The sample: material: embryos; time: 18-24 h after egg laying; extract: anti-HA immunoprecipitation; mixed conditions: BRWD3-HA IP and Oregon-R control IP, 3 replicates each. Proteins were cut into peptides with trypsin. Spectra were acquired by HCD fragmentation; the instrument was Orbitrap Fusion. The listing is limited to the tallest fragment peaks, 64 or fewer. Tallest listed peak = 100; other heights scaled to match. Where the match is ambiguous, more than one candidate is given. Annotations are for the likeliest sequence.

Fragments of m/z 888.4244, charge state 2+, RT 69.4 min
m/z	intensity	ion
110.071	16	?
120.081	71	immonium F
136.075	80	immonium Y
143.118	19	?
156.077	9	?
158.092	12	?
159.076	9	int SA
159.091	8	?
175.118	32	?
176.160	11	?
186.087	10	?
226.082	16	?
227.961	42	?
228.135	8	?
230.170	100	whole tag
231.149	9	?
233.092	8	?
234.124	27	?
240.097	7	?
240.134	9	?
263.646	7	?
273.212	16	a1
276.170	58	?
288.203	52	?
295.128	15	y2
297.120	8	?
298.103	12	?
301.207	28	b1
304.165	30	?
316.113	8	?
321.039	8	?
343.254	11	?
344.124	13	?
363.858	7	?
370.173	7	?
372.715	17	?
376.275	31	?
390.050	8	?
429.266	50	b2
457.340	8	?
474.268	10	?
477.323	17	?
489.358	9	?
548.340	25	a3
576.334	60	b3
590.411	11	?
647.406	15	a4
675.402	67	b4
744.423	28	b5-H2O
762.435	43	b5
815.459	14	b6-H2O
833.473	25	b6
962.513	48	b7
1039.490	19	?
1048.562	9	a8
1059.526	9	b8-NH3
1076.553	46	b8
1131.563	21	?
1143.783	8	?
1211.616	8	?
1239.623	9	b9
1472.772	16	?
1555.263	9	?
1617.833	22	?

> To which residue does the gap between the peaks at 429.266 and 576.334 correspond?
The separation is 147.068, consistent with phenylalanine (F) at residue mass 147.068.

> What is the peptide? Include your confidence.
[+229.1629]-AQFVSAENYQNFE
Estimated confidence: confident